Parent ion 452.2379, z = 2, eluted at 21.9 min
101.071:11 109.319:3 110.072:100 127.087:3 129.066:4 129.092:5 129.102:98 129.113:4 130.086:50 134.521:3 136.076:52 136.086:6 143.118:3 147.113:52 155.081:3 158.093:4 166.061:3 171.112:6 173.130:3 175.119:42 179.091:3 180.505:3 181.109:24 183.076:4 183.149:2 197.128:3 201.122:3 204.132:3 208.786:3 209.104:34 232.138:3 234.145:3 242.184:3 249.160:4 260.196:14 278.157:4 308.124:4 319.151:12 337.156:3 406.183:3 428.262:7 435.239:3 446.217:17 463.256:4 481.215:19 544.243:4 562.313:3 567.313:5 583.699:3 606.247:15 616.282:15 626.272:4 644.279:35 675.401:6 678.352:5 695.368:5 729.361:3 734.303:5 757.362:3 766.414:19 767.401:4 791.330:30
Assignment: HAQSGYLK (firm, 99%)
Bonds covered: 6 of 7 | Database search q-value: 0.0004 | Taxon: Homo sapiens | Measured neutral mass: 902.461 Da | Order not shown by the fragments: S4-G5
Marked peaks:
101.071 11 immonium Q
109.319 3 unassigned
110.072 100 immonium H
127.087 3 unassigned
129.066 4 unassigned
129.092 5 unassigned
129.102 98 y1-H2O
129.113 4 unassigned
130.086 50 y1-NH3
134.521 3 unassigned
136.076 52 immonium Y
136.086 6 unassigned
143.118 3 unassigned
147.113 52 y1
155.081 3 unassigned
158.093 4 unassigned
166.061 3 unassigned
171.112 6 unassigned
173.130 3 unassigned
175.119 42 unassigned
179.091 3 unassigned
180.505 3 unassigned
181.109 24 a2
183.076 4 unassigned
183.149 2 unassigned
197.128 3 unassigned
201.122 3 unassigned
204.132 3 unassigned
208.786 3 unassigned
209.104 34 b2
232.138 3 unassigned
234.145 3 unassigned
242.184 3 y2-H2O
249.160 4 unassigned
260.196 14 y2
278.157 4 unassigned
308.124 4 internal SGY
319.151 12 b3-H2O
337.156 3 unassigned
406.183 3 b4-H2O
428.262 7 unassigned
435.239 3 unassigned
446.217 17 unassigned
463.256 4 y4-NH3
481.215 19 b5
544.243 4 unassigned
562.313 3 unassigned
567.313 5 y5
583.699 3 unassigned
606.247 15 unassigned
616.282 15 a6
626.272 4 b6-H2O
644.279 35 b6
675.401 6 unassigned
678.352 5 y6-NH3
695.368 5 y6
729.361 3 unassigned
734.303 5 unassigned
757.362 3 b7
766.414 19 y7
767.401 4 unassigned
791.330 30 unassigned

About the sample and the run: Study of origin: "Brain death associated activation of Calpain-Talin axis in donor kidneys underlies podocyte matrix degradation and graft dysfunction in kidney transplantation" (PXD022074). Source species: Homo sapiens. Sample details: run type: fraction series; material: kidney cortex biopsy, pooled; fraction: gel slice 16. The sample was digested using trypsin. Which instrument? Q Exactive HF.